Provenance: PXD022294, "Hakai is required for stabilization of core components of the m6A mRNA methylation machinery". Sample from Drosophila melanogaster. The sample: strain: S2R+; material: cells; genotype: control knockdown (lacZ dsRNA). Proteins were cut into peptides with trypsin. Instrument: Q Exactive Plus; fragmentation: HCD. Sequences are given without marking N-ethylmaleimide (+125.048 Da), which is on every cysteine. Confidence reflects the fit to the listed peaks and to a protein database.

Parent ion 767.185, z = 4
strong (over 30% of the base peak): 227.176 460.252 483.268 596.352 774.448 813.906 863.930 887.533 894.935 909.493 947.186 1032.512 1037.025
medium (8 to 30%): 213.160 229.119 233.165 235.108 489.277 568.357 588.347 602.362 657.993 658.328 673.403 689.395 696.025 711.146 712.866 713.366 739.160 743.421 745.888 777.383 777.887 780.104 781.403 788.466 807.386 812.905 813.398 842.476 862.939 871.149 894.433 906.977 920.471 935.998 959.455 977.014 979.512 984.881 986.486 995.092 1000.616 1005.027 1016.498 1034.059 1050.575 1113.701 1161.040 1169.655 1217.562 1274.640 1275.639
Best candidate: IILDSSVFSDHRNLQNLLILTAIKADR (prob. 0.99)
Modifications: none; Elemental formula: C136H229N39O41; Calculated monoisotopic mass: 3064.7033 Da; Explained intensity: 32%; Bond coverage: 14 of 26; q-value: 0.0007; Protein: Clathrin heavy chain (Chc, P29742); Residues: 1012-1038; Species: Drosophila melanogaster; Neutral mass: 3064.711 Da; Order not fixed by the main ion series: S5-V7, F8-D10, H11-N16, K24-R27
Explained peaks: 489.277 y(4); 602.362 y(5); 673.403 y(6); 774.448 y(7); 887.533 y(8); 1000.616 y(9); 1113.701 y(10); 995.092 y(17)(2+); 1169.655 y(20)(2+); 780.104 y(20)(3+); 871.149 y(23)(3+); 909.493 y(24)(3+); 947.186 y(25)(3+); 984.881 y(26)(3+); 227.176 b(2); 920.471 b(16)(2+); 977.014 b(17)(2+)